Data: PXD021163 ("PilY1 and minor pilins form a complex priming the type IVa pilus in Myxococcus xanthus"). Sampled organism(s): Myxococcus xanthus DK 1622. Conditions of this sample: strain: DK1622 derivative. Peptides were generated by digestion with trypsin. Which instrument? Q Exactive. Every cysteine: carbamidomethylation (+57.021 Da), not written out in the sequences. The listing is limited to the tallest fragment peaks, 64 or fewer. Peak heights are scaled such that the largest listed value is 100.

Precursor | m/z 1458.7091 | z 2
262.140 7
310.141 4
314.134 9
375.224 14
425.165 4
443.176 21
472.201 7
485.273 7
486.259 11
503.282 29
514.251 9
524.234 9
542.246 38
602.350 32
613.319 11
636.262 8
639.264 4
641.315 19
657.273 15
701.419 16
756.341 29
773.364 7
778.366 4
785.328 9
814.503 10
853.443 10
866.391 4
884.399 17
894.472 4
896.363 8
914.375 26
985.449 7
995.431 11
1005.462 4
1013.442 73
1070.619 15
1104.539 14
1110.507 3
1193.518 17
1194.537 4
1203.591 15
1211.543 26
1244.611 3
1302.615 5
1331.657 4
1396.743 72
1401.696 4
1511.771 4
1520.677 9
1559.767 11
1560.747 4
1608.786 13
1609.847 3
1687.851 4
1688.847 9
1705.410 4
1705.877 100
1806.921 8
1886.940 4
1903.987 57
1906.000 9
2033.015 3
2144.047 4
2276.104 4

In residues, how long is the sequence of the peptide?
26 residues in total.

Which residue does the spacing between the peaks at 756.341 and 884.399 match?
Delta = 128.058; match: glutamine (Q) (residue mass 128.059).

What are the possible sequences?
VPDTEVDQEPTPPDPNDQQLVVQLDK
Estimated confidence: near certain, 98%

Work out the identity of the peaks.
262.140 is y2, 310.141 is internal PPD, 314.134 is internal PDT, 375.224 is y3, 443.176 is internal PDTE, 472.201 is internal EVDQ, 485.273 is y4-H2O, 486.259 is y4-NH3, 503.282 is y4, 514.251 is a5, 524.234 is b5-H2O, 542.246 is b5, 602.350 is y5, 613.319 is a6, 636.262 is internal PPDPND, 641.315 is b6, 657.273 is internal PDTEVD, 701.419 is y6, 756.341 is b7, 814.503 is y7, 853.443 is y15^2+, 866.391 is b8-H2O, 884.399 is b8, 985.449 is a9, 995.431 is b9-H2O, 1013.442 is b9, 1070.619 is y9, 1211.543 is b11, 1396.743 is y12, 1511.771 is y13, 1520.677 is b14, 1687.851 is y15-H2O, 1688.847 is y15-NH3, 1705.877 is y15, 1806.921 is y16, 1886.940 is y17-NH3, 1903.987 is y17, 2033.015 is y18, 2144.047 is y19-NH3, 2276.104 is y20

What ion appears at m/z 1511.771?
The signal at m/z 1511.771 corresponds to y13, namely the last 13 residues (DPNDQQLVVQLDK), charge 1+.

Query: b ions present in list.
b5, b6, b7, b8, b9, b11 and b14.

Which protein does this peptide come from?
Biopolymer transport protein, ExbD/TolR family (MXAN_1446, Q1DCC0), residues 51 to 76.